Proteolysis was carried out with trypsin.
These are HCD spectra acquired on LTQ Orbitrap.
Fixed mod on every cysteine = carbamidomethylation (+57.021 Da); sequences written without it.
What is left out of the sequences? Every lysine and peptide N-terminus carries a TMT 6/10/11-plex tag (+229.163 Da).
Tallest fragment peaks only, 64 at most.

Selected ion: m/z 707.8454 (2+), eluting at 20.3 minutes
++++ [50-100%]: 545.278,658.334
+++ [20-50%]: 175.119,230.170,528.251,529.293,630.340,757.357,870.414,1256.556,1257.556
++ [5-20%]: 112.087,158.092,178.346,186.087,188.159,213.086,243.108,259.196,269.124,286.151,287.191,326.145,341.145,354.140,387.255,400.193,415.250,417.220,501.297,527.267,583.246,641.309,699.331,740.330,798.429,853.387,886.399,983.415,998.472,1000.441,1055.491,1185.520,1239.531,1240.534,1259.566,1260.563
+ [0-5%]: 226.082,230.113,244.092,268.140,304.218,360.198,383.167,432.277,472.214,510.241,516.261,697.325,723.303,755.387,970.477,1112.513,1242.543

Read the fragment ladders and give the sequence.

The precursor sits at m/z 707.8454 with charge 2+, so the neutral mass is 1413.676 Da.

The y ions, taken from the C-terminus, build up from water plus a proton (19.018):
y1 175.119: +156.101 = R
y3 360.198: +185.079 = a gap consistent with A + N, or G + Q
y4 417.220: +57.022 = G
y5 545.278: +128.058 = Q
y7 757.357: +212.079 = a gap consistent with D + P
y8 886.399: +129.042 = E
y9 1000.441: +114.042 = N
Remainder from the last y ion to MH+: 414.24 = a gap consistent with A + N, or G + Q, after taking off the terminal +229.16

Start at 1.007 (a proton) and follow the b series from the N-terminus:
b1 287.191: +286.184 = G with the terminal +229.16
b2 415.250: +128.059 = Q
b3 529.293: +114.043 = N
b4 658.334: +129.041 = E
b5 755.387: +97.053 = P
b6 870.414: +115.027 = D
b7 998.472: +128.058 = Q
b8 1055.491: +57.019 = G
b9 1112.513: +57.022 = G
Step from the final b ion to the whole peptide (MH+ - H2O): 284.16 = a gap consistent with Q + R

b 1112.513 plus y 175.119 differs from the neutral mass plus two protons by 128.06 = Q

The peptide in the match is GQNEPDQGGQR, at 1413.680 Da by calculation.

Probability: 99%
Fragment ions: imm(R-NH3) = 112.09, y1-NH3 = 158.09, y1 = 175.12, int. QG = 186.09, int. PD = 213.09, int. NE-H2O = 226.08, intact tag = 230.17, int. QN = 243.11, int. NE = 244.09, a1 = 259.20, y2-NH3 = 286.15, b1 = 287.19, int. NEP = 341.15, y3 = 360.20, a2 = 387.26, y4-NH3 = 400.19, b2 = 415.25, y4 = 417.22, a3 = 501.30, y5-NH3 = 528.25, b3 = 529.29, y5 = 545.28, int. PDQGGQ = 583.25, a4 = 630.34, b4-NH3 = 641.31, b4 = 658.33, parent-NH3²⁺ = 699.33, y7-NH3 = 740.33, b5 = 755.39, y7 = 757.36, b6-NH3 = 853.39, b6 = 870.41, y8 = 886.40, a7 = 970.48, y9-NH3 = 983.42, b7 = 998.47, y9 = 1000.44, b8 = 1055.49, b9 = 1112.51